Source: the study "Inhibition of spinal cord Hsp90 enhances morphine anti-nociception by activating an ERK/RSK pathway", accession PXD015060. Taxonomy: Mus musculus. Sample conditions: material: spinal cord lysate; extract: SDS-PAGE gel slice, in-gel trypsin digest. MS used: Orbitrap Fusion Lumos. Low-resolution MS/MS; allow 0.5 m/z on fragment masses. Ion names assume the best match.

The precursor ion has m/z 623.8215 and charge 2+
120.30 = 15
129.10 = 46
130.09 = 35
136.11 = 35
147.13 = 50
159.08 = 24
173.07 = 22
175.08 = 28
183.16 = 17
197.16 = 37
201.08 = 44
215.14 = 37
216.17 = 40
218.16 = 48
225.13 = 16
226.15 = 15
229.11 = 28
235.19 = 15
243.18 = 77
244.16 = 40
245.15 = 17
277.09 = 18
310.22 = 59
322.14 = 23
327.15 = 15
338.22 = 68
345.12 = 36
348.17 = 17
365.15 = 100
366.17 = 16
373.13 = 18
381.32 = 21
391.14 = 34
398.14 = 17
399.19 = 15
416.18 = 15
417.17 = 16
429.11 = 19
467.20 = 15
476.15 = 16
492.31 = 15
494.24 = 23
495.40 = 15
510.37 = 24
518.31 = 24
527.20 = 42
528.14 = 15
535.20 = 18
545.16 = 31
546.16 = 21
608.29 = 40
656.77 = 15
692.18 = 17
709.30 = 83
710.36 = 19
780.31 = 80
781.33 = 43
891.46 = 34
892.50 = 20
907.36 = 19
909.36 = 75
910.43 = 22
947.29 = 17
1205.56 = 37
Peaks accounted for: {"y1": 147.13, "y2": 218.16, "y3": 365.15, "y4": 494.24, "y5": 608.29, "y6": 709.30, "y7": 780.31, "y7^2": 391.14, "y8": 909.36, "b2": 225.13, "b3": 338.22, "b4": 467.20, "y1-H2O": 129.10, "y3-NH3": 348.17, "y4-H2O": 476.15, "a2": 197.16, "a3": 310.22, "y3+i": 366.17, "y6+i": 710.36, "y7+i": 781.33, "y8+i": 910.43}
Proposed peptide: [Ammonia-loss]-QLIEATNEFAK
Confidence in the match: 0.99
Molecular formula: C56H87N13O19; Monoisotopic mass: 1245.6241 Da; Share of listed intensity explained: 46%; Protein's organism: Mus musculus; Measured neutral mass: 1245.628 Da